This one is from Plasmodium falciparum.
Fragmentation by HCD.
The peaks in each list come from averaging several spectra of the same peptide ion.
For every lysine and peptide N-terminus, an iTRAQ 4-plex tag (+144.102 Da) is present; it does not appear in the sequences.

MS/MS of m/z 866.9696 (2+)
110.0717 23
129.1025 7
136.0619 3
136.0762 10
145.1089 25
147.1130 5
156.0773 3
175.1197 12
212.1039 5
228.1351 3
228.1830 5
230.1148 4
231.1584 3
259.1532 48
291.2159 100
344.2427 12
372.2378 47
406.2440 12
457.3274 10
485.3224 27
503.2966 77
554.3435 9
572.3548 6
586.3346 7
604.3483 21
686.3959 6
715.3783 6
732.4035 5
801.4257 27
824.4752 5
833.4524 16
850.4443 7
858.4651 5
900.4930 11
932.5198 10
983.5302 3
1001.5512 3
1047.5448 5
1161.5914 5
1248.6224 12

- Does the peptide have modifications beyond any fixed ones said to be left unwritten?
  No reportable modification.

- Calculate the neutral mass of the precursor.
  From (m/z − 1.00728) × 2 we get 1731.925 Da.

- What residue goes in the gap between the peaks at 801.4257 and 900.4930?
  A difference of 99.0673 is observed; it matches valine (V), residue mass 99.0684.

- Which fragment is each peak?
  291.22 y_1 +K, 406.24 y_2 +D, 503.30 y_3 +P, 604.35 y_4 +T, 732.40 y_5 +Q, 833.45 y_6 +T, 932.52 y_7 +V, 1047.54 y_8 +D, 1161.59 y_9 +N, 1248.62 y_10 +S, 259.15 b_1 +N, 372.24 b_2 +I, 485.32 b_3 +L, 572.35 b_4 +S, 686.40 b_5 +N, 801.43 b_6 +D, 900.49 b_7 +V, 1001.55 b_8 +T, 586.33 y_4-H2O, 715.38 y_5-NH3, 554.34 b_4-H2O, 983.53 b_8-H2O, 231.16 a_1, 344.24 a_2, 457.33 a_3, 858.47 prec-NH3 2+, 212.10 int TQ-H2O, 230.11 int TQ, 145.11 tag ion

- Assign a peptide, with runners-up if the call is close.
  {"NILSNDVTQTPDK": 0.99}

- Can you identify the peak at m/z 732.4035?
  The identity of the m/z 732.4035 peak is y_5: the last 5 residues (QTPDK), charge 1+.